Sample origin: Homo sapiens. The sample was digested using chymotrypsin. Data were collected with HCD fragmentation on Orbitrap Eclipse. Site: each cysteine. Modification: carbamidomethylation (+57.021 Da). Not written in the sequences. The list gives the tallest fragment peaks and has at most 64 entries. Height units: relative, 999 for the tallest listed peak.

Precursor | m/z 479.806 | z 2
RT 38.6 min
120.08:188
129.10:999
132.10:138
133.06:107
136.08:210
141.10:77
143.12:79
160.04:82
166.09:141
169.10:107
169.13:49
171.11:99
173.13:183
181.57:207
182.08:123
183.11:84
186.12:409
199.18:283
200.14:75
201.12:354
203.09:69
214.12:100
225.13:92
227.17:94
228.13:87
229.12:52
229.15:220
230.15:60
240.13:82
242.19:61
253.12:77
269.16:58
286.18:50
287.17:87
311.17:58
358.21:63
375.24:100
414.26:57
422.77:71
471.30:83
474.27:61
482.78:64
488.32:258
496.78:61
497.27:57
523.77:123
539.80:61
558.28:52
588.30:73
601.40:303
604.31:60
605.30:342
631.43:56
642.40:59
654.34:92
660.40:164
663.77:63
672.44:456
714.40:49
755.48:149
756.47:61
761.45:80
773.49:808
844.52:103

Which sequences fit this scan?
GKTAIISRL (secure, 99%)

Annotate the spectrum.
773.49 -> y7, 672.44 -> y6, 186.12 -> b2, 601.40 -> y5, 488.32 -> y4, 755.48 -> y7-H2O, 132.10 -> y1, 169.10 -> b2-NH3, 375.24 -> y3, 287.17 -> b3, 471.30 -> b5, 358.21 -> b4, 756.47 -> y7-NH3, 269.16 -> b3-H2O, 414.26 -> b8(2+), 286.18 -> int(TAI)

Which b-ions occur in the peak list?
b2, b3, b4, b5 and b8.

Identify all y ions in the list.
y1, y3, y4, y5, y6 and y7.

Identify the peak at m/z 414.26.
m/z 414.26 corresponds to b8(2+), i.e. the first 8 residues (GKTAIISR), charge 2+.